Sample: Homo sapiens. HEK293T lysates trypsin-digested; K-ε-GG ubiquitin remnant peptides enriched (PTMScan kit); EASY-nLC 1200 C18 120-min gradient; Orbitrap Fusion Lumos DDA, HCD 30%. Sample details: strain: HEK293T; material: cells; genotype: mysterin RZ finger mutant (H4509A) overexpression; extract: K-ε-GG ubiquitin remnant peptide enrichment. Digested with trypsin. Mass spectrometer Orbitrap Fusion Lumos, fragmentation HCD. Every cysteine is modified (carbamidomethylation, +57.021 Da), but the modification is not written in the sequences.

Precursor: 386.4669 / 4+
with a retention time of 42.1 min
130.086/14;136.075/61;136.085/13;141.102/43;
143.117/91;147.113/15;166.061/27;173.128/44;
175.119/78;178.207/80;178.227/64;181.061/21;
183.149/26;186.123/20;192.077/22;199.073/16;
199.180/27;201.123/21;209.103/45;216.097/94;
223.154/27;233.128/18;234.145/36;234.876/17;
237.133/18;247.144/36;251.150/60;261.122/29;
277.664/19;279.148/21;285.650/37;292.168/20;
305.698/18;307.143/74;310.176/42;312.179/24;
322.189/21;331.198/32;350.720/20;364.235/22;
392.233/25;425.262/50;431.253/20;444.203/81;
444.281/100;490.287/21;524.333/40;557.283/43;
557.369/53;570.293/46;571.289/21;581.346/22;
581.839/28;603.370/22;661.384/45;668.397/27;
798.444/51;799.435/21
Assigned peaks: 130.086 -> y1-NH3 | 136.075 -> imm(Y) | 147.113 -> y1 | 279.148 -> y4++ | 307.143 -> y2 | 392.233 -> y6++ | 444.203 -> y3 | 557.283 -> y4
First choice: K[+114.0429]YPEKLIIHCK
Assignment confidence: medium
Also possible: KYPEK[+114.0429]LIIHCK [very low]
From protein: Myotubularin-related protein 12 (MTMR12, Q9C0I1)
Location: 134-144
Organism: Homo sapiens
Neutral mass: 1541.838 Da